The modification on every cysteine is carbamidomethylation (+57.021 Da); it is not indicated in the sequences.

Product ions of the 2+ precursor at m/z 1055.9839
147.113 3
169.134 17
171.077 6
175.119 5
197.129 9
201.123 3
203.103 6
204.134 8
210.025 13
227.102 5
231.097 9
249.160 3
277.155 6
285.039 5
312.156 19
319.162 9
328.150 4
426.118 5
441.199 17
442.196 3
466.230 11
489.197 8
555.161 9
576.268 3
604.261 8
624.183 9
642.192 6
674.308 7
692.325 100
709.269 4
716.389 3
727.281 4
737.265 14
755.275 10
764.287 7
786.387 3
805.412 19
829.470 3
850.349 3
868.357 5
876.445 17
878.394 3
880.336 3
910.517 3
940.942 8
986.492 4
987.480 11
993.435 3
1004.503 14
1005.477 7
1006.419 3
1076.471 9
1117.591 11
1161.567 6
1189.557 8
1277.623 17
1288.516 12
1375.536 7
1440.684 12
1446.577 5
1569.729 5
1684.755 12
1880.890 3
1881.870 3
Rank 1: TEPVDEYCIQALPEFDGK
Confidence: high
Explained intensity: 63%
Explained peaks: [(692.325, "y6+"), (312.156, "PVD internal"), (805.412, "y7+"), (441.199, "EPVD internal"), (876.445, "y8+"), (1277.623, "y11+"), (169.134, "PV-CO internal"), (1004.503, "y9+"), (1684.755, "y14+"), (1440.684, "y12+"), (1117.591, "y10+"), (466.230, "y4+"), (987.480, "y9-NH3+"), (319.162, "y3+"), (231.097, "b2+"), (197.129, "PV internal"), (489.197, "PEFD internal"), (204.134, "y2+"), (604.261, "PVDEY internal"), (940.942, "y16++"), (203.103, "a2+"), (227.102, "EP internal"), (1569.729, "y13+"), (328.150, "b3+"), (986.492, "y9-H2O+"), (1880.890, "y16+"), (147.113, "y1+")]

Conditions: Origin (species): Homo sapiens. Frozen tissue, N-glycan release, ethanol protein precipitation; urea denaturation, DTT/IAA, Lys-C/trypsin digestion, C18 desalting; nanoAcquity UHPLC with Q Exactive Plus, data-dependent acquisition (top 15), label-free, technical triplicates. Conditions of this sample: material: lung tissue; clinical group: lung adenocarcinoma tumor; method: nanoLC-MS/MS, Q Exactive Plus, data-dependent, label-free. Precursors were fragmented using HCD.